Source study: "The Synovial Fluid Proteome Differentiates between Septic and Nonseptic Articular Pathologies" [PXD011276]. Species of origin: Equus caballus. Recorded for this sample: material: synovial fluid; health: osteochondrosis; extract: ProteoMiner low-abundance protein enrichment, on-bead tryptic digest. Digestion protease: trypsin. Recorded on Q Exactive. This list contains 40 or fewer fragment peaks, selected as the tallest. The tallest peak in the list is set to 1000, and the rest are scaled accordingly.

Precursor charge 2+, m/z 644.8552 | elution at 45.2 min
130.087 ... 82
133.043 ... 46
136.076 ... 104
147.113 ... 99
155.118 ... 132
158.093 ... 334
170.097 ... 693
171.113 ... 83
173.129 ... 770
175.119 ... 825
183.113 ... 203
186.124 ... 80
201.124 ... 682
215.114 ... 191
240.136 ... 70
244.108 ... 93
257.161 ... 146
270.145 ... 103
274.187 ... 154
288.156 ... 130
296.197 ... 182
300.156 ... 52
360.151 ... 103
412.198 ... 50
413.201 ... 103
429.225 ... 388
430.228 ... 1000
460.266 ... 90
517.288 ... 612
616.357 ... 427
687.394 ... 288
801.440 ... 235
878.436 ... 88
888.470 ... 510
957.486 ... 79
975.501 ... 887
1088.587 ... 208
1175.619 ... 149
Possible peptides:
#1 LSLSSNAVGWVR: 99%
PTMs: none
Precursor error: +1.8 ppm
Intensity explained: 70%
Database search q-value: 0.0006
Protein: Ig-like domain-containing protein (A0A3Q2HY39)
Residues: 46-57
Taxon: Equus caballus
Observed mass: 1287.696 Da
Residues whose order the peaks leave open: none
Peak assignments: 175.119 -> y1, 274.187 -> y2, 460.266 -> y3, 517.288 -> y4, 616.357 -> y5, 687.394 -> y6, 801.440 -> y7, 888.470 -> y8, 975.501 -> y9, 1088.587 -> y10, 1175.619 -> y11, 201.124 -> b2, 158.093 -> y1-NH3, 257.161 -> y2-NH3, 957.486 -> y9-H2O, 183.113 -> b2-H2O, 296.197 -> b3-H2O, 173.129 -> a2, 171.113 -> int. AV, 244.108 -> int. GW, 270.145 -> int. SLS-H2O, 288.156 -> int. SLS, 360.151 -> int. SSNA